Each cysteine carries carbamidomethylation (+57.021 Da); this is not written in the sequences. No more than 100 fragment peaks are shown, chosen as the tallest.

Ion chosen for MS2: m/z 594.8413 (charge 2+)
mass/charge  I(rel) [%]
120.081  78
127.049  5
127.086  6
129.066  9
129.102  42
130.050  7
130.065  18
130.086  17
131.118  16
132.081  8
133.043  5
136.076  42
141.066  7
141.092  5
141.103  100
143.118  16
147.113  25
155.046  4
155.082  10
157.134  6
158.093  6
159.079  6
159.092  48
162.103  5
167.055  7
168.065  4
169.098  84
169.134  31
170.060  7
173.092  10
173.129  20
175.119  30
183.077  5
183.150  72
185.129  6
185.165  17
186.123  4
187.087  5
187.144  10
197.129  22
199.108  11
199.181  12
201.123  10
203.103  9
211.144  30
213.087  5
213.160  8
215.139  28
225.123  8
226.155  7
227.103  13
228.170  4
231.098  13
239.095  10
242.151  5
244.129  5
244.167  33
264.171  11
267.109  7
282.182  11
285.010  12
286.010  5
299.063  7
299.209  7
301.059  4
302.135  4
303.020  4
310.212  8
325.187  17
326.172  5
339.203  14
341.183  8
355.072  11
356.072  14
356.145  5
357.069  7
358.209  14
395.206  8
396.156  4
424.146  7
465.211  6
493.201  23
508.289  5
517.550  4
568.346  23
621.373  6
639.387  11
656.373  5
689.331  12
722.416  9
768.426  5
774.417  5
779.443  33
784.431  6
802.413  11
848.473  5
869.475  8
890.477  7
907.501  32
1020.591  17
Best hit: APLQGTLLGYR
Probability correct: 99%
Could also be: -
Mods: none
Molecular formula: C54H89N15O15
Theoretical neutral mass: 1187.6663 Da
Matched intensity: 28%
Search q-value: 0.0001
Protein: Tyrosine-protein kinase receptor UFO (AXL, P30530)
What each peak is:
  136.08 Imm-Y
  141.10 a2
  158.09 y1-NH3
  169.10 b2
  175.12 y1
  264.17 b3-H2O
  282.18 b3
  339.20 int PLQ
  395.21 y3
  508.29 y4
  621.37 y5
  722.42 y6
  779.44 y7
  890.48 y8-NH3
  907.50 y8
  1020.59 y9

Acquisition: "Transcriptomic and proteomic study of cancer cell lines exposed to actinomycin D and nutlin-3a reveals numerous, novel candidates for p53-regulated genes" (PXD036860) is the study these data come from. Sample organism: Homo sapiens. Experimental condition: strain: A549; time: 48 h; medium: DMEM + 10% FBS 24 h, then serum-free DMEM 24 h. Protein digestion was performed with trypsin. Spectra from Q Exactive, fragmentation method HCD.